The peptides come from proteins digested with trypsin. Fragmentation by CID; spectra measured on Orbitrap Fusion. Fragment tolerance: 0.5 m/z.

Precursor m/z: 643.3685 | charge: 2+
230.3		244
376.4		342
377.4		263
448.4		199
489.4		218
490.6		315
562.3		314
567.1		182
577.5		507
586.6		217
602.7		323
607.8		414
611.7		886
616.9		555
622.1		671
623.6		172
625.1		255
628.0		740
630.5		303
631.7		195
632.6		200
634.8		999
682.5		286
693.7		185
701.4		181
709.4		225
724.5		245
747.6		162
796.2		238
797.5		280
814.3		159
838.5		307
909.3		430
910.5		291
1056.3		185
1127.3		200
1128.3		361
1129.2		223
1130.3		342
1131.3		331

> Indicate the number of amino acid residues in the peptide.
8 residues in total.

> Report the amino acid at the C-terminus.
The residue is lysine (K).

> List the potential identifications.
(tmt)-FANFSGGK(tmt)
Probability: 99%

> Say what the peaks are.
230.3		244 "n/a"
376.4		342 "y1"
377.4		263 "n/a"
448.4		199 "b2"
489.4		218 "n/a"
490.6		315 "y3"
562.3		314 "b3"
567.1		182 "n/a"
577.5		507 "y4"
586.6		217 "n/a"
602.7		323 "n/a"
607.8		414 "n/a"
611.7		886 "n/a"
616.9		555 "n/a"
622.1		671 "n/a"
623.6		172 "n/a"
625.1		255 "n/a"
628.0		740 "n/a"
630.5		303 "n/a"
631.7		195 "n/a"
632.6		200 "n/a"
634.8		999 "parent-18^2+"
682.5		286 "n/a"
693.7		185 "n/a"
701.4		181 "n/a"
709.4		225 "b4"
724.5		245 "y5"
747.6		162 "n/a"
796.2		238 "b5"
797.5		280 "n/a"
814.3		159 "n/a"
838.5		307 "y6"
909.3		430 "y7"
910.5		291 "n/a"
1056.3		185 "n/a"
1127.3		200 "n/a"
1128.3		361 "n/a"
1129.2		223 "n/a"
1130.3		342 "n/a"
1131.3		331 "n/a"

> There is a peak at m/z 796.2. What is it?
m/z 796.2 is assigned as b5, that is, the first 5 residues (FANFS), charge 1+.

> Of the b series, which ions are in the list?
b2, b3, b4 and b5.